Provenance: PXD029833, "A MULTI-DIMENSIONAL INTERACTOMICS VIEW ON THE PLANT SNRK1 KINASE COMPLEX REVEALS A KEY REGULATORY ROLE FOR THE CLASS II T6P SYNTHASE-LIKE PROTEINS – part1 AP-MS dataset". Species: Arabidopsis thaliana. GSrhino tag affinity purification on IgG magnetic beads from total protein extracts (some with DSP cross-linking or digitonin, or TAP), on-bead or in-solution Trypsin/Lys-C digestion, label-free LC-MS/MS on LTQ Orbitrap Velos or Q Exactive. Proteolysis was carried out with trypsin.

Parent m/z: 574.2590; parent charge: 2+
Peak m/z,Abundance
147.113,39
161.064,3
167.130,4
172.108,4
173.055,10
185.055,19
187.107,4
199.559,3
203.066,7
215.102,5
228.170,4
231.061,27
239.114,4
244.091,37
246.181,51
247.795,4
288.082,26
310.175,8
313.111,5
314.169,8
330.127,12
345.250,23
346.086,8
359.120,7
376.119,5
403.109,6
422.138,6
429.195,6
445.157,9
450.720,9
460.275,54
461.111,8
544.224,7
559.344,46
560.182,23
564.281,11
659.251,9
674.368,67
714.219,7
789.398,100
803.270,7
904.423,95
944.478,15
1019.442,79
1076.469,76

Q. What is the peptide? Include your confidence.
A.
* AGDDDDVDVVK (0.99)

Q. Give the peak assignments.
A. {"y1": 147.113, "GD internal": 173.055, "DV-CO internal": 187.107, "DD-CO internal": 203.066, "DV internal": 215.102, "y2-H2O": 228.170, "DD internal": 231.061, "b3": 244.091, "y2": 246.181, "GDD internal": 288.082, "VDV internal": 314.169, "DDV internal": 330.127, "y3": 345.250, "DDD internal": 346.086, "b4": 359.120, "GDDD internal": 403.109, "DVDV internal": 429.195, "DDDV internal": 445.157, "y4": 460.275, "DDDD internal": 461.111, "y5": 559.344, "y6": 674.368, "y7": 789.398, "b8": 803.270, "y8": 904.423, "y9": 1019.442, "y10": 1076.469}